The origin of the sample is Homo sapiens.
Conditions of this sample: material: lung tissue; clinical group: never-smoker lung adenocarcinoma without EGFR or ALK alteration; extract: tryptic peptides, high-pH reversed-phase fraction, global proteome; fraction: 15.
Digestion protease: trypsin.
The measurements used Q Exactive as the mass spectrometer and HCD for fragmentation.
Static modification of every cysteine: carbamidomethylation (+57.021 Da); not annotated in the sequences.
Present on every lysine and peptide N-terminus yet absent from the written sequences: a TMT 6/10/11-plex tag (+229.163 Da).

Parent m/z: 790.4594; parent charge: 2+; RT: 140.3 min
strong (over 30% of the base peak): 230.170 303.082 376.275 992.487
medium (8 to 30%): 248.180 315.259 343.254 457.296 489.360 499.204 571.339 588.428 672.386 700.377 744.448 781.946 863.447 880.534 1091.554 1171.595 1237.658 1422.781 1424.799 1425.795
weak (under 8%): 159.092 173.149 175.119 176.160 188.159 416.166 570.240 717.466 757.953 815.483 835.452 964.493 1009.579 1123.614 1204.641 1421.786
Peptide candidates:
  LNNEYEVIK (confidence 0.99)
Precursor error: +1.2 ppm
Protein's organism: Homo sapiens
Order taken from the database: none
Annotated peaks: 230.17 (cleaved tag); 315.26 (a1); 343.25 (b1); 376.28 (y1); 457.30 (b2); 489.36 (y2); 571.34 (b3); 588.43 (y3); 672.39 (a4); 700.38 (b4); 717.47 (y4); 781.95 (parent-NH3++); 835.45 (a5); 863.45 (b5); 880.53 (y5); 964.49 (a6); 992.49 (b6); 1009.58 (y6); 1091.55 (b7); 1123.61 (y7); 1204.64 (b8); 1237.66 (y8)